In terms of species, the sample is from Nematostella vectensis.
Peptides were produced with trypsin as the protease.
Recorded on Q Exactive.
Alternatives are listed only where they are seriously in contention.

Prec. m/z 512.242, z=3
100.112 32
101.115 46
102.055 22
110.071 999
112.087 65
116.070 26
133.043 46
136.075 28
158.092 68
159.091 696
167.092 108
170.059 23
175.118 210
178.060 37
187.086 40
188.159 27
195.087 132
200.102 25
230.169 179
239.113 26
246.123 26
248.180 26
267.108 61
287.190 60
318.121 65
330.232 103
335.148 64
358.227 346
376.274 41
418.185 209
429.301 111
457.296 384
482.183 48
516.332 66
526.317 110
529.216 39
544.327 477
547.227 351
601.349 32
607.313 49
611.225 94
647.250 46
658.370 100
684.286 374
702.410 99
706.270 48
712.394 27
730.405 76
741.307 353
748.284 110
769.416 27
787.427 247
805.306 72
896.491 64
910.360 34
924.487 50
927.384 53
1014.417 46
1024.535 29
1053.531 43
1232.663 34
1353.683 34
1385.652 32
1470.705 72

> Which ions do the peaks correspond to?
175.118 y1 +R
335.148 y2 +C[Carbamidomethyl]
482.183 y3 +M[Oxidation]
611.225 y4 +E
748.284 y5 +H
805.306 y6 +G
287.190 b1 +[TMT6plex]-G
358.227 b2 +A
457.296 b3 +V
544.327 b4 +S
730.405 b5 +W
787.427 b6 +G
924.487 b7 +H
1053.531 b8 +E
158.092 y1-NH3
318.121 y2-NH3
418.185 y3-CH4SO
547.227 y4-CH4SO
684.286 y5-CH4SO
741.307 y6-CH4SO
927.384 y7-CH4SO
1014.417 y8-CH4SO
526.317 b4-H2O
712.394 b5-H2O
769.416 b6-H2O
330.232 a2
429.301 a3
516.332 a4
702.410 a5
896.491 a7
167.092 internal-GH-CO
195.087 internal-GH
239.113 internal-HE-CO
267.108 internal-HE
102.055 imm(E)
110.071 imm(H)
112.087 imm(R-NH3)
133.043 imm(C(cam))
159.091 imm(W)
230.169 cleaved tag

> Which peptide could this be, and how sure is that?
[TMT6plex]-GAVSWGHEM[Oxidation]C[Carbamidomethyl]R
Estimated probability: 99%

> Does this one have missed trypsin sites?
No missed sites.